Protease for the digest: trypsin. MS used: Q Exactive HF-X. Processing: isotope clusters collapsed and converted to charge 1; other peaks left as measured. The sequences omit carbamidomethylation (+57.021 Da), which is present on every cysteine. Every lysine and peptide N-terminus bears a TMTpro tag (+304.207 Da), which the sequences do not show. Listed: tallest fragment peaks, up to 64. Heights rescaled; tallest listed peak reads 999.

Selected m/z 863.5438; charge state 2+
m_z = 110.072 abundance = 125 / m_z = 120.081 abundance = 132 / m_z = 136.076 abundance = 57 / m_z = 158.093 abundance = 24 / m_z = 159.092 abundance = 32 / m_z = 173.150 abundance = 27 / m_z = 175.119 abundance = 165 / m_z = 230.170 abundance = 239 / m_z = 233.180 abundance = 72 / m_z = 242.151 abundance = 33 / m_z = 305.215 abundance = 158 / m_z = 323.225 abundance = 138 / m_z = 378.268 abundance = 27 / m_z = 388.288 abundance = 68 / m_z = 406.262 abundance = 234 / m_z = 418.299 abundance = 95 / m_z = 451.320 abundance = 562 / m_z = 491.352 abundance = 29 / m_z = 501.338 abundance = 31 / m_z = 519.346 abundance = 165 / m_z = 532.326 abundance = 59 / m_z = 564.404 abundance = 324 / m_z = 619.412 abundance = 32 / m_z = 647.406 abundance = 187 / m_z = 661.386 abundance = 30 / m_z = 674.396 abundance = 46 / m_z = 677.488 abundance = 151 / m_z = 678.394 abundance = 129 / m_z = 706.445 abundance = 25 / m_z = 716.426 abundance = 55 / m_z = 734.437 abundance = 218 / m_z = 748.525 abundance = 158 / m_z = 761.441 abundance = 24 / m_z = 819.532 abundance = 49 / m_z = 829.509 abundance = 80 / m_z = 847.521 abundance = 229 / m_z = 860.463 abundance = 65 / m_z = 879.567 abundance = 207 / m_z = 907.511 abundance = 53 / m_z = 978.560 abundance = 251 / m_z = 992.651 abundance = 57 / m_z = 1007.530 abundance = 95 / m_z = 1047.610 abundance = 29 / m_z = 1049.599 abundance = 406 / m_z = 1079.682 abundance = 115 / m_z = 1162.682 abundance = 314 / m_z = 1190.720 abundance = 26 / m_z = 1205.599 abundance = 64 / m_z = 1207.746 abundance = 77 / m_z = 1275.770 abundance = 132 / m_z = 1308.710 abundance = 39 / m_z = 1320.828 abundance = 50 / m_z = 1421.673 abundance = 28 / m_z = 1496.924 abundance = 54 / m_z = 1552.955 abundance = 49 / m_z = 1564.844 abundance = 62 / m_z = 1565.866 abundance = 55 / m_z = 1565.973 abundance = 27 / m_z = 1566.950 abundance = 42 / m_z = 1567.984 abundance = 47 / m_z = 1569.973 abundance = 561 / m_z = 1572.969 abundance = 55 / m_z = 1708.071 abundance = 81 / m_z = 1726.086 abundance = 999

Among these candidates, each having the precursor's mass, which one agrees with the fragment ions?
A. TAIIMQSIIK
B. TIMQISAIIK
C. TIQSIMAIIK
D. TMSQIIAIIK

Final answer: C, TIQSIMAIIK.

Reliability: 0.99
Annotated peaks:
y1: 451.320
y2: 564.404
y3: 677.488
y4: 748.525
y5: 879.567
y6: 992.651
y7: 1079.682
y8: 1207.746
y9: 1320.828
b1: 406.262
b2: 519.346
b3: 647.406
b4: 734.437
b5: 847.521
b6: 978.560
b7: 1049.599
b8: 1162.682
b9: 1275.770
y8-NH3: 1190.720
b2-H2O: 501.338
b4-H2O: 716.426
b5-H2O: 829.509
a1: 378.268
a2: 491.352
a3: 619.412
a4: 706.445
a5: 819.532
precursor: 1726.086
int. IQ: 242.151
whole tag: 305.215